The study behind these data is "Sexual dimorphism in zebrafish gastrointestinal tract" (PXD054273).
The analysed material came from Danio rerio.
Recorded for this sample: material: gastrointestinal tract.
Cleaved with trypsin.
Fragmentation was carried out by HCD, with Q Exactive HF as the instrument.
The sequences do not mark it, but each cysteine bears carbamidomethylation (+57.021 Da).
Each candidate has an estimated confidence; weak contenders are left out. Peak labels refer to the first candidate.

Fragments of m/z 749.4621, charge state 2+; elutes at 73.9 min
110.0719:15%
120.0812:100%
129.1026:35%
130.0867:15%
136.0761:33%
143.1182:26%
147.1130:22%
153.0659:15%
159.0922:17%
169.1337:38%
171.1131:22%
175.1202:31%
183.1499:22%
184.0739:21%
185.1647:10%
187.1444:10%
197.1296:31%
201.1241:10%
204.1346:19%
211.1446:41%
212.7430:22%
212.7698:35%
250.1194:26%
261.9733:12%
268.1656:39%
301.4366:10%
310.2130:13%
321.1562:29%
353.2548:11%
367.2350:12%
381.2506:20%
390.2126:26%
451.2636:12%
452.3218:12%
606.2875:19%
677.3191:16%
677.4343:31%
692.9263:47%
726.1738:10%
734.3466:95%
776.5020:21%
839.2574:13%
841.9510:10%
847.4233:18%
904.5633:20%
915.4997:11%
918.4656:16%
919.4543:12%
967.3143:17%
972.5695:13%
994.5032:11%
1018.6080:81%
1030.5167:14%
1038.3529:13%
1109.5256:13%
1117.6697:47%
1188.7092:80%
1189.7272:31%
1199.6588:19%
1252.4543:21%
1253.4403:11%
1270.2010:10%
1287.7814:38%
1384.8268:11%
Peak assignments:
y1 175.1202
y3 451.2636
y5 677.4343
y6 776.5020
y7 904.5633
y8 1018.6080
y9 1117.6697
y10 1188.7092
y11 1287.7814
y12 1384.8268
y12^2+ 692.9263
b2 211.1446
b3 310.2130
b4 381.2506
a2 183.1499
a4 353.2548
int PVA 268.1656
int PVAV 367.2350
Imm-Y 136.0761
Best candidate: IPVAVNQVLLYLR, 99%
Modified residues: none
Elemental formula: C71H120N18O17
Theoretical neutral mass: 1496.9079 Da
Precursor error: +1.2 ppm
Cleavages seen: 10 of 12
Order not shown by the fragments: Y11-L12